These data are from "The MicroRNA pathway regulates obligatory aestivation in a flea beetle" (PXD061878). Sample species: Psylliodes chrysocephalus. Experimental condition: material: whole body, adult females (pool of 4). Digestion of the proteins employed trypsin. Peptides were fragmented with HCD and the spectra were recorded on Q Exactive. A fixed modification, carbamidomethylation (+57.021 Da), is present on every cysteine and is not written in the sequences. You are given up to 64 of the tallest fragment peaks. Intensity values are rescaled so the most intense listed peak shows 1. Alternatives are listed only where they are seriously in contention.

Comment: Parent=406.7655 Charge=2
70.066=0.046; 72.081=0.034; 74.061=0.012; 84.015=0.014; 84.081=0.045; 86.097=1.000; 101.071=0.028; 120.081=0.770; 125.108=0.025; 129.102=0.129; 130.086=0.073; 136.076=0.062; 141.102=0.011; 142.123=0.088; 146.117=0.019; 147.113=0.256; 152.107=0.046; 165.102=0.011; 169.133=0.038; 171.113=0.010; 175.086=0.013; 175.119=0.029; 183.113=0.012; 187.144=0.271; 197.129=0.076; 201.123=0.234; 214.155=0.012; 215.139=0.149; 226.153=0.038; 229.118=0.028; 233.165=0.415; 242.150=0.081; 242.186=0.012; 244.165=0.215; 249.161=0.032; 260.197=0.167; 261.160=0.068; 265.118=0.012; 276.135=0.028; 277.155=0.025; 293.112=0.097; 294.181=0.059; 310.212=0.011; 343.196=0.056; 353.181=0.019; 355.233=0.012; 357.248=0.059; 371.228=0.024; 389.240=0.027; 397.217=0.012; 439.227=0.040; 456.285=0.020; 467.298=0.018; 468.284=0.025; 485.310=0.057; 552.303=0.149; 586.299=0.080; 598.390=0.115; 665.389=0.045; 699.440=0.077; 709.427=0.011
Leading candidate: LTIQLPK
Confidence: firm, 99%
Formula: C38H69N9O10; Calculated mass: 811.5167 Da; Intensity explained: 51%; Bonds covered: 6 of 6; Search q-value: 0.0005; Neutral mass: 811.516 Da
Peak assignments: 86.097 is Imm-L/I, 187.144 is a2, 147.113 is y1, 244.165 is y2, 215.139 is b2, 129.102 is y1-H2O, 598.390 is y5, 242.150 is IQ internal, 699.440 is y6, 197.129 is b2-H2O, 130.086 is y1-NH3, 357.248 is y3, 485.310 is y4, 343.196 is TIQ internal, 70.066 is Imm-P, 84.081 is Imm-K-NH3, 226.153 is y2-H2O, 101.071 is Imm-Q, 468.284 is y4-NH3, 456.285 is b4, 467.298 is y4-H2O, 214.155 is IQ-CO internal, 355.233 is IQL internal, 74.061 is Imm-T, 310.212 is b3-H2O